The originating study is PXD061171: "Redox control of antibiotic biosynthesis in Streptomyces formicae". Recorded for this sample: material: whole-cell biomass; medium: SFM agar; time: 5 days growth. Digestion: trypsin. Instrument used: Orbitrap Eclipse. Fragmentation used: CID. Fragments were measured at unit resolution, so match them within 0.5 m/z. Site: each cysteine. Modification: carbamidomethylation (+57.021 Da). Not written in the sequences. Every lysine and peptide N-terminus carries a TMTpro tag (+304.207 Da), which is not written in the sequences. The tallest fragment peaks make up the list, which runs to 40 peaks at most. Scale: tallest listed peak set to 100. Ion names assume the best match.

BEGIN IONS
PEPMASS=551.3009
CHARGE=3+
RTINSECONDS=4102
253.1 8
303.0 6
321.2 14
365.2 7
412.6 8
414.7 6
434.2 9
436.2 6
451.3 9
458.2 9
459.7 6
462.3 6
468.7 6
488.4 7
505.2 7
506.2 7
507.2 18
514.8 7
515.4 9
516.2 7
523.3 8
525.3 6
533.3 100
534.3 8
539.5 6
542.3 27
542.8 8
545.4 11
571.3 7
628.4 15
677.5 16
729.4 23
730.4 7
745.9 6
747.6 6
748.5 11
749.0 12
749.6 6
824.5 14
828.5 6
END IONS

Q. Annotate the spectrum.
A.
434.2,y4
571.3,y5 +H
628.4,y6 +G
729.4,y7 +T
365.2,y7++
828.5,y8 +V
414.7,y8++
488.4,y9++ +F
677.5,b3 +SVW
824.5,b4 +F
545.4,parent-H2O+++

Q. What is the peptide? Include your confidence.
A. SVWFVTGHSTAR
Match confidence: 0.99

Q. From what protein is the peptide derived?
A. Putative cytochrome P450 (KY5_6369c, A0A291QIN3), residues 40 to 51.